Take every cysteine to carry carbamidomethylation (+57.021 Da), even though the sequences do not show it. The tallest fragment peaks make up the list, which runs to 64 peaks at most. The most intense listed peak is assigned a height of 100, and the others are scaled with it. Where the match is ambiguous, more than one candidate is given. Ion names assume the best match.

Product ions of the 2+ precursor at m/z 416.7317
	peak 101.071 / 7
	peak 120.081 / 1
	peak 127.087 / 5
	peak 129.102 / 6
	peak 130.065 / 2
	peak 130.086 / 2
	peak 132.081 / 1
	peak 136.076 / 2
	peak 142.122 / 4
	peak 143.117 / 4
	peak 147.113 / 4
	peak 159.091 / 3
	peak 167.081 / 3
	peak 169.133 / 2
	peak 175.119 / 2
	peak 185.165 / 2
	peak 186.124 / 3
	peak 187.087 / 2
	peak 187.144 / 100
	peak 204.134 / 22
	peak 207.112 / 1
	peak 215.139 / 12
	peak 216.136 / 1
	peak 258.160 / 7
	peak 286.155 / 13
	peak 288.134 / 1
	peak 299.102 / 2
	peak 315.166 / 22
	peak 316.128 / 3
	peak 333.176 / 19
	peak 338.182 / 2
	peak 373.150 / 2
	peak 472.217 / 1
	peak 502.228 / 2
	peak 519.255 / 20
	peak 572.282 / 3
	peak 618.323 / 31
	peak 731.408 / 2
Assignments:
  147.11 y1 +K
  204.13 y2 +G
  333.18 y3 +E
  519.26 y4 +W
  618.32 y5 +V
  731.41 y6 +I
  215.14 b2 +TI
  129.10 y1-H2O
  130.09 y1-NH3
  186.12 y2-H2O
  315.17 y3-H2O
  502.23 y4-NH3
  187.14 a2
  258.16 int. VW-CO
  286.16 int. VW
  288.13 int. WE-CO
  316.13 int. WE
  373.15 int. WEG
  472.22 int. VWEG
  159.09 imm W
Best candidate: TIVWEGK
How sure: 99%
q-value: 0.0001
Neutral mass: 831.449 Da
Order not shown by the fragments: none

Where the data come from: Cleavage enzyme: trypsin. Instrument = Orbitrap Fusion Lumos.